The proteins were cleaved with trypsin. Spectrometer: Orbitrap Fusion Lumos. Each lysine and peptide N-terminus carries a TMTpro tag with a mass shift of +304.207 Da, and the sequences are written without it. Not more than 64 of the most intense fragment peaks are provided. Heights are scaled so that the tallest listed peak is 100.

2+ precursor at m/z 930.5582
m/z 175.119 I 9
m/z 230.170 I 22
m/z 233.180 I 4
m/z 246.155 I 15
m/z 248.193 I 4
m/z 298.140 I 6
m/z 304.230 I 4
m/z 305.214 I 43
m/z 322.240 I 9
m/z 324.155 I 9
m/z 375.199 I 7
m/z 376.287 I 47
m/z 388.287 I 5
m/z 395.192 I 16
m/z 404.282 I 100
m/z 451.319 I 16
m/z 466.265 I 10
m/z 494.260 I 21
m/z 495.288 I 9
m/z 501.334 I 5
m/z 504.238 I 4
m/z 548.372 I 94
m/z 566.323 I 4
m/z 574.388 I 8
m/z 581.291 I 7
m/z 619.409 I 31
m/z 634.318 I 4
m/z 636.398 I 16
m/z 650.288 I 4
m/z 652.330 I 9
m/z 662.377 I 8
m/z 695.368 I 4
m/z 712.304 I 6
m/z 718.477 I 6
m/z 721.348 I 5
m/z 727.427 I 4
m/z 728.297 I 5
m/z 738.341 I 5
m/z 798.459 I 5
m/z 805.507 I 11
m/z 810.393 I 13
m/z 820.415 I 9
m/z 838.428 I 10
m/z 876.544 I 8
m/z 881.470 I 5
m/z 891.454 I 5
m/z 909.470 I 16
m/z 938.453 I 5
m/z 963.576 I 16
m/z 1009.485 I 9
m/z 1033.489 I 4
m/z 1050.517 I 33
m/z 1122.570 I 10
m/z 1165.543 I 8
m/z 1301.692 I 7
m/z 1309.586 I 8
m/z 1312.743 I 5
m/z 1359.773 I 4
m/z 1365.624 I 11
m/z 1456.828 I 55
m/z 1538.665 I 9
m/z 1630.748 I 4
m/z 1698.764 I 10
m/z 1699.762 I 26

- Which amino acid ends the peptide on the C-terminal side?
  Lysine, i.e. K.

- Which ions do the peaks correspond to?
  * 451.319 = y1 +K
* 548.372 = y2 +P
* 619.409 = y3 +A
* 718.477 = y4 +V
* 805.507 = y5 +S
* 876.544 = y6 +A
* 963.576 = y7 +S
* 1359.773 = y11
* 1456.828 = y12 +P
* 404.282 = b1 +V
* 501.334 = b2 +P
* 727.427 = b4 +PE
* 798.459 = b5 +A
* 1312.743 = b11
* 376.287 = a1
* 298.140 = internal-PEA
* 324.155 = internal-PPE
* 395.192 = internal-PPEA
* 494.260 = internal-PPEAV
* 581.291 = internal-PPEAVS
* 305.214 = whole tag

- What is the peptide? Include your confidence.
  VPPEAVSASVAPK
P(correct): 0.99

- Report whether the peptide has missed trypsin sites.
  Missed sites: 0.

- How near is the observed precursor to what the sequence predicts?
  The deviation from the calculated m/z of 930.5579 is +0.3 ppm.